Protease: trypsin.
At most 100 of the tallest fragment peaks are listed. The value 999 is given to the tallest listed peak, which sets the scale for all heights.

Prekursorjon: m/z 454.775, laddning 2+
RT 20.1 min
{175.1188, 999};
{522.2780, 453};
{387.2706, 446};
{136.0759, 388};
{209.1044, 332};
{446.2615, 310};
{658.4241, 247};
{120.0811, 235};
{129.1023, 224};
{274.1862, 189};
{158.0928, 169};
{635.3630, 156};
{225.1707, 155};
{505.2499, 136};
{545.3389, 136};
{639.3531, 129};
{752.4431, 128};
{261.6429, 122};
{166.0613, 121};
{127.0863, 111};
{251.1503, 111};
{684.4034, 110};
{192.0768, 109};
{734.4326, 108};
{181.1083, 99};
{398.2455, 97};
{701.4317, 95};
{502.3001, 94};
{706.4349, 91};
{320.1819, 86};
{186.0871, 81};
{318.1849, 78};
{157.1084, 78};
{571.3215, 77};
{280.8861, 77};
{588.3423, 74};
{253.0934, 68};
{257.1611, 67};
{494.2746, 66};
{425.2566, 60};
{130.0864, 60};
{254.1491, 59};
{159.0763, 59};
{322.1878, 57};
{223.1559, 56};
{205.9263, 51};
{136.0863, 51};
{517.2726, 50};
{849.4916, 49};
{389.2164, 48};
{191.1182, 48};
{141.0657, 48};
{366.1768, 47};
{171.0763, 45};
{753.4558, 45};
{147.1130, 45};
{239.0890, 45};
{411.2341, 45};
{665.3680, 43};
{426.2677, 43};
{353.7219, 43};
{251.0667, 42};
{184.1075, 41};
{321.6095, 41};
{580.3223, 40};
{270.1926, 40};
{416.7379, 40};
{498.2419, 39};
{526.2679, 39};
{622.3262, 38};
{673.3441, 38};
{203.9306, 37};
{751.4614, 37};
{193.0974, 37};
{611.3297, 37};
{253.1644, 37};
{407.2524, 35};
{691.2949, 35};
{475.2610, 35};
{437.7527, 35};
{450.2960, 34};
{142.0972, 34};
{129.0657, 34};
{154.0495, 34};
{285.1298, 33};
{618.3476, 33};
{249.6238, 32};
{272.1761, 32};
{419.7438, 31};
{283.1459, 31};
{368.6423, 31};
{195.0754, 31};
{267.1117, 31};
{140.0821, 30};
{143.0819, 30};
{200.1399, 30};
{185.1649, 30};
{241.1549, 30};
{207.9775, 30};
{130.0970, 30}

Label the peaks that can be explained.
175.1188 is y1 | 274.1862 is y2 | 387.2706 is y3 | 502.3001 is y4 | 639.3531 is y5 | 320.1819 is y5++ | 752.4431 is y6 | 270.1926 is b2 | 407.2524 is b3 | 522.2780 is b4 | 261.6429 is b4++ | 635.3630 is b5 | 318.1849 is b5++ | 734.4326 is b6 | 157.1084 is y1-H2O | 158.0928 is y1-NH3 | 257.1611 is y2-NH3 | 622.3262 is y5-NH3 | 253.1644 is b2-NH3 | 505.2499 is b4-NH3 | 706.4349 is a6 | 446.2615 is precursor-NH3++ | 223.1559 is int(LH-CO) | 251.1503 is int(LH) | 253.0934 is int(HD) | 366.1768 is int(LHD)

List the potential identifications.
RLHDLVR
ID confidence: confident
Alternative assignments: nothing close

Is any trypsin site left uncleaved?
1; cleavage was missed after R1.

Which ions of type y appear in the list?
y1, y2, y3, y4, y5 and y6.

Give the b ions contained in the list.
b2, b3, b4, b5 and b6.

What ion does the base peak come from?
m/z 175.1188, ion y1, the last residue (R), charge 1+.